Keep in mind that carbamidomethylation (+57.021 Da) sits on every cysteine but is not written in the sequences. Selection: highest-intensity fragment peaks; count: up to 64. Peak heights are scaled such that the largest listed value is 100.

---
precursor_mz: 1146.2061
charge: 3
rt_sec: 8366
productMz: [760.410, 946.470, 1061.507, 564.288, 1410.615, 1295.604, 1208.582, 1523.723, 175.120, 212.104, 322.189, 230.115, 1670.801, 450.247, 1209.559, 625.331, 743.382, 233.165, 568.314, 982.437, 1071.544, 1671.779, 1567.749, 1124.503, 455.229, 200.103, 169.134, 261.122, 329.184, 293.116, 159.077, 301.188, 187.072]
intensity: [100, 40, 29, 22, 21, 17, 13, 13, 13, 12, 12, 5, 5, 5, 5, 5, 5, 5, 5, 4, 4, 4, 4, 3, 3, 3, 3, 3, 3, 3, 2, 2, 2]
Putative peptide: GTAVGSLGPYSVYEADAQFLDSFDGEPVNQFR
Confidence in the match: confident
PTMs: none
Mass error: +2.0 ppm
Backbone bonds with an ion: 16 of 31
Protein's organism: Ruegeria pomeroyi
Order taken from the database: G1-T2, G5-D16, A17-Q18, G25-E26, P27-V28
Explained peaks:
* 159.077 = b2+
* 175.120 = y1+
* 187.072 = int AD
* 200.103 = int AQ
* 212.104 = b3-H2O+
* 230.115 = b3+
* 261.122 = int PY
* 293.116 = int YE
* 301.188 = a4+
* 322.189 = y2+
* 329.184 = b4+
* 450.247 = y3+
* 455.229 = b6-H2O+
* 564.288 = y4+
* 568.314 = b7-H2O+
* 625.331 = b8-H2O+
* 743.382 = y6-NH3+
* 760.410 = y6+
* 946.470 = y8+
* 1061.507 = y9+
* 1071.544 = b12-H2O+
* 1208.582 = y10+
* 1295.604 = y11+
* 1410.615 = y12+
* 1523.723 = y13+
* 1567.749 = b16+
* 1670.801 = y14+

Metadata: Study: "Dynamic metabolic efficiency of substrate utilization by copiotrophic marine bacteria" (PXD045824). Organisms in this study: Alteromonas macleodii and Ruegeria pomeroyi DSS-3. The sample: strain: DSS-3; material: cells; medium: acetate. Protease: trypsin. What were the spectra measured on? Orbitrap Fusion.